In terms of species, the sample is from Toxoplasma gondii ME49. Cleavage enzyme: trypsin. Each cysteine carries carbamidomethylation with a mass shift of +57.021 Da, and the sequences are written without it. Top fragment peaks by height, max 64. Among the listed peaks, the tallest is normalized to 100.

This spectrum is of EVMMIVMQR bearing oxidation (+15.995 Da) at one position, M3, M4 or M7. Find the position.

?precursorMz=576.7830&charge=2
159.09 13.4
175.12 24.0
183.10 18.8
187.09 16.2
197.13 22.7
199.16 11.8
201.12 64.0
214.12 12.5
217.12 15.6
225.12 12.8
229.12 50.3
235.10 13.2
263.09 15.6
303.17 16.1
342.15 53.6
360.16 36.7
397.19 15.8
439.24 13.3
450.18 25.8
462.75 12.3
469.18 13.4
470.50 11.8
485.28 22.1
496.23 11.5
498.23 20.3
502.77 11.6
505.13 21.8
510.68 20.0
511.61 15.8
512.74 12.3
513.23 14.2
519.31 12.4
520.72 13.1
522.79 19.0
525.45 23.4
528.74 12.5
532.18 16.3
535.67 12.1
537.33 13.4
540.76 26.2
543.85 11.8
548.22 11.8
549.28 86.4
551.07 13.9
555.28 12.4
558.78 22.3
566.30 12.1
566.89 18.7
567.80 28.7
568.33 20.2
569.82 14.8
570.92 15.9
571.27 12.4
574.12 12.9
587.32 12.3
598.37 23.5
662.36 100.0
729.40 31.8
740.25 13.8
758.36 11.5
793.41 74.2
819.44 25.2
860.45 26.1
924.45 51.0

The site is M7: EVMMIVM[Oxidation]QR. The observation of y4 at 549.28 and y5 at 662.36 is consistent with M7 and inconsistent with M4. Ion(s) y4 at 549.28, y5 at 662.36 and y6 at 793.41: match for M7, no match for M3.

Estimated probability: 0.99
Identified fragments: 549.28 (y4) | 662.36 (y5) | 793.41 (y6) | 924.45 (y7) | 229.12 (b2) | 360.16 (b3) | 485.28 (y4-64) | 598.37 (y5-64) | 860.45 (y7-64) | 342.15 (b3-18) | 201.12 (a2)